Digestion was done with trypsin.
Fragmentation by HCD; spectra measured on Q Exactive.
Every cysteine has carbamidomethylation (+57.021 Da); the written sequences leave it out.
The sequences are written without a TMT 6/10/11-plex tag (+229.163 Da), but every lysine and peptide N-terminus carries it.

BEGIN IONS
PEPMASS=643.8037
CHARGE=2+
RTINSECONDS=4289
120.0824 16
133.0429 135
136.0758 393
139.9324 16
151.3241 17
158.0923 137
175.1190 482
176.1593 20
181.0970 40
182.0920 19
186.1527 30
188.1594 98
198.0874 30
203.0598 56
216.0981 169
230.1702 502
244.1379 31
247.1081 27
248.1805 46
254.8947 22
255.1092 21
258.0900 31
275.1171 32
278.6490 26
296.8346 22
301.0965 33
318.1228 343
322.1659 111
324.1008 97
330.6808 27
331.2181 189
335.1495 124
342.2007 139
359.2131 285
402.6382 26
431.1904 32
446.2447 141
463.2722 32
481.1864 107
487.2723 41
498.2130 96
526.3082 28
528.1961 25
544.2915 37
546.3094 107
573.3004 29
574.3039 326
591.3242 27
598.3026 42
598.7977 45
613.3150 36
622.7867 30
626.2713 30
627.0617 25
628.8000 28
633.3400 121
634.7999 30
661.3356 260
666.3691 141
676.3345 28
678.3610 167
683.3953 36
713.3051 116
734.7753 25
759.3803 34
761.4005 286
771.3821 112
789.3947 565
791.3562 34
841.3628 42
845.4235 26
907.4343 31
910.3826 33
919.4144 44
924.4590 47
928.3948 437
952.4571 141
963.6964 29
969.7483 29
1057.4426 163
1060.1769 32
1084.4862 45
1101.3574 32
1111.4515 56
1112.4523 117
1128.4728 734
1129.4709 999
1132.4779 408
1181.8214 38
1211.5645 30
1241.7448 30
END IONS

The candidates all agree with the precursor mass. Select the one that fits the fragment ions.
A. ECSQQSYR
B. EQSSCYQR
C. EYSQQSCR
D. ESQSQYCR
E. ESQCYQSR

D, namely ESQSQYCR. Matching the b and y ions to the spectrum gives 3 for A, 8 for B, 5 for C, 13 for D and 7 for E.

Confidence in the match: 99%
What each peak is: immonium C(cam) at 133.0429, immonium Y at 136.0758, y1-NH3 at 158.0923, y1 at 175.1190, internal SQ-H2O at 198.0874, internal SQ at 216.0981, whole tag at 230.1702, y2-NH3 at 318.1228, internal YC at 324.1008, a1 at 331.2181, y2 at 335.1495, b1 at 359.2131, internal SQSQ at 431.1904, b2 at 446.2447, y3-NH3 at 481.1864, y3 at 498.2130, a3 at 546.3094, b3 at 574.3039, y4 at 626.2713, a4 at 633.3400, parent-H2O(2+) at 634.7999, b4 at 661.3356, y5 at 713.3051, a5 at 761.4005, b5-H2O at 771.3821, b5 at 789.3947, y6 at 841.3628, y7-H2O at 910.3826, a6 at 924.4590, y7 at 928.3948, b6 at 952.4571